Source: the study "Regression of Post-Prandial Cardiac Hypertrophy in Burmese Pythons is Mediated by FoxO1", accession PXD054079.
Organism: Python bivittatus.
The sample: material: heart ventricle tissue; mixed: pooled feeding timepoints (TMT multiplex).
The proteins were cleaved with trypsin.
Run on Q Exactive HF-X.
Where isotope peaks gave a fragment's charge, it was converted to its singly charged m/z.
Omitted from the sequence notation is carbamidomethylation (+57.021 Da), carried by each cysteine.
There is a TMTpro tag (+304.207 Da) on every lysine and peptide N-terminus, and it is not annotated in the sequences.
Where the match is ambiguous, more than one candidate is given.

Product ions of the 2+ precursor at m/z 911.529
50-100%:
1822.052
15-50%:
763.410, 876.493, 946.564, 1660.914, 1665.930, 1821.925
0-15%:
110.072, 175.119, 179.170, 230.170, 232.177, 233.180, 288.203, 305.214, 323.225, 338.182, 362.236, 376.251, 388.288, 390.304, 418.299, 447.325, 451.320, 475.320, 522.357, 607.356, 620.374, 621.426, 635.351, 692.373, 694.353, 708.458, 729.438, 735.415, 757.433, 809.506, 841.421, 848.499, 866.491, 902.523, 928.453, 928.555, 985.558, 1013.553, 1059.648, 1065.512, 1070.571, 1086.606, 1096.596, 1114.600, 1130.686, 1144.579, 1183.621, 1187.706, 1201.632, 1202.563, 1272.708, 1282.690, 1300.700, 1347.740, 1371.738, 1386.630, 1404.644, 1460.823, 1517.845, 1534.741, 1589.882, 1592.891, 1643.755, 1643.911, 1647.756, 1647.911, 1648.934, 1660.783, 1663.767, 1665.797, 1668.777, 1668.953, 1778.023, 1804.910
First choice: GLCGAIHTSVAK (0.99)
Formula: C67[13C]14H138N18[15N]4O22S
Calculated mass: 1821.0428 Da
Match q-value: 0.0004
Protein match: ATP synthase subunit gamma (ATP5F1C, A0A9F2R707)
Protein's organism: Python bivittatus
Neutral mass: 1821.043 Da
Peak labels:
m/z 451.320: y1
m/z 522.357: y2
m/z 621.426: y3
m/z 708.458: y4
m/z 809.506: y5
m/z 946.564: y6
m/z 1059.648: y7
m/z 1130.686: y8
m/z 1187.706: y9
m/z 1347.740: y10
m/z 1460.823: y11
m/z 362.236: b1
m/z 475.320: b2
m/z 635.351: b3
m/z 692.373: b4
m/z 763.410: b5
m/z 876.493: b6
m/z 1013.553: b7
m/z 1114.600: b8
m/z 1201.632: b9
m/z 1300.700: b10
m/z 1371.738: b11
m/z 928.555: y6-H2O
m/z 1096.596: b8-H2O
m/z 1183.621: b9-H2O
m/z 1282.690: b10-H2O
m/z 447.325: a2
m/z 607.356: a3
m/z 735.415: a5
m/z 848.499: a6
m/z 985.558: a7
m/z 1086.606: a8
m/z 1272.708: a10
m/z 902.523: parent-H2O++
m/z 1822.052: parent
m/z 110.072: immonium H
m/z 305.214: tag ion